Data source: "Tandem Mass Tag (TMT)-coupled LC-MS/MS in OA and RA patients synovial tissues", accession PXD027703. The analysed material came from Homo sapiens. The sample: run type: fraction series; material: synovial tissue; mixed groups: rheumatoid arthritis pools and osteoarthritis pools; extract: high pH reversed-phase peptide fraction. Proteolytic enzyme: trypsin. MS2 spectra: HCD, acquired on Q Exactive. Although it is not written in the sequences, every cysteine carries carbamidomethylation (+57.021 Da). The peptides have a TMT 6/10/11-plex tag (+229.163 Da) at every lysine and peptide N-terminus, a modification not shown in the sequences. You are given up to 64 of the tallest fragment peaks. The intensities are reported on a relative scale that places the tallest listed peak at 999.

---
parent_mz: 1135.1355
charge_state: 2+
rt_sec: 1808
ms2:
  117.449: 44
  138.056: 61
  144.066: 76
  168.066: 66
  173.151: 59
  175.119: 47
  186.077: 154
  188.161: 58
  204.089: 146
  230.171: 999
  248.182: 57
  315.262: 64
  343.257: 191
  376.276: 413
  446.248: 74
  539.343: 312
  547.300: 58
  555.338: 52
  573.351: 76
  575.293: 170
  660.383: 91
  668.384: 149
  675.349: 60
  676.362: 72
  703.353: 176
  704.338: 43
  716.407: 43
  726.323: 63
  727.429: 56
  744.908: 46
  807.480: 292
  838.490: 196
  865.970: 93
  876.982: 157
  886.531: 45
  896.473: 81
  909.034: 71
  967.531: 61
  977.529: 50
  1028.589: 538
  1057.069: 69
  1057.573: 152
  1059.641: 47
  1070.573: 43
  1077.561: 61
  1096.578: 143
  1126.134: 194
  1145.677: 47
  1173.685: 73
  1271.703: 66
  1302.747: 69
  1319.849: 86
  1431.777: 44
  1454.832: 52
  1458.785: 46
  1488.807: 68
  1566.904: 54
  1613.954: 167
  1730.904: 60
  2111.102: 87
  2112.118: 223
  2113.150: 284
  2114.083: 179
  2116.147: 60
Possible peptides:
1) SEEQLKEEGIEYK (99%)
Modified residues: only the fixed ones; Monoisotopic mass: 2268.2458 Da; Precursor mass error: +4.7 ppm; Share of listed intensity explained: 45%; Bonds covered: 11 of 12; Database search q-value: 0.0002
Marked peaks: 230.171 whole tag, 376.276 y1, 446.248 b2, 539.343 y2, 547.300 a3, 575.293 b3, 668.384 y3, 703.353 b4, 716.407 b8^2+, 727.429 y8^2+, 744.908 b9^2+, 838.490 y5, 865.970 b11^2+, 967.531 y6, 1096.578 y7, 1126.134 prec-H2O^2+, 1173.685 b6, 1302.747 b7, 1431.777 b8, 1488.807 b9, 1566.904 y9, 1730.904 b11